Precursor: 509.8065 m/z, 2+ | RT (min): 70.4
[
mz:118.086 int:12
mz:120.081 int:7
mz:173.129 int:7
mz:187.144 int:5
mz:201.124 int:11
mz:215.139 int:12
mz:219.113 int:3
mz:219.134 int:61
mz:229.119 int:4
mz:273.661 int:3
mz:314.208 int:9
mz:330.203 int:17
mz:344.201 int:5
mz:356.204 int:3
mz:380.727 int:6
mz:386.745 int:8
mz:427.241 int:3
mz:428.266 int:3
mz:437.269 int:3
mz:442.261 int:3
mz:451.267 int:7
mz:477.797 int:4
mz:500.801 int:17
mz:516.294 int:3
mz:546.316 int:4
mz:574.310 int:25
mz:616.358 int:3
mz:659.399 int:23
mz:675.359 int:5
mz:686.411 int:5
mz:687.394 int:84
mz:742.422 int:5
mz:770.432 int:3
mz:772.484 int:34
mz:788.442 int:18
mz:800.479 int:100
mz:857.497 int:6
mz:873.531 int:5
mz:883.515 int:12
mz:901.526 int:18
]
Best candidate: AQRAFILTV 0.95
Elemental formula: C47H79N13O12; Precursor mass error: +1.3 ppm; Explained intensity: 82%; Cleavages seen: 6 of 8; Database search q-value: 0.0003; From protein: Calcineurin-binding protein cabin-1 (CABIN1, Q9Y6J0); Position in protein: 1649-1657; Order taken from the database: A1-R3
Explained peaks:
y1 +V: 118.086
y2 +T: 219.134
b3 +AQR: 356.204
b4 +A: 427.241
b5 +F: 574.310
b6 +I: 687.394
b6²⁺: 344.201
b7 +L: 800.479
b8 +T: 901.526
b8²⁺: 451.267
y2-H2O: 201.124
y3-H2O: 314.208
b8-H2O: 883.515
b8-H2O²⁺: 442.261
a5: 546.316
a6: 659.399
a7: 772.484
a8: 873.531
prec-H2O²⁺: 500.801
int LT-CO: 187.144
int LT: 215.139
int AF: 219.113
immonium F: 120.081

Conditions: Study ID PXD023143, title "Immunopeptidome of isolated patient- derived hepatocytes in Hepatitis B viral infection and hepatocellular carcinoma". The sample analysed here came from Homo sapiens. Sample details: extract: HLA-I bound peptides (immunoprecipitation). Protease treatment was omitted before the peptides were measured. The mass spectrometer used was Orbitrap Fusion Lumos, with HCD as the fragmentation method.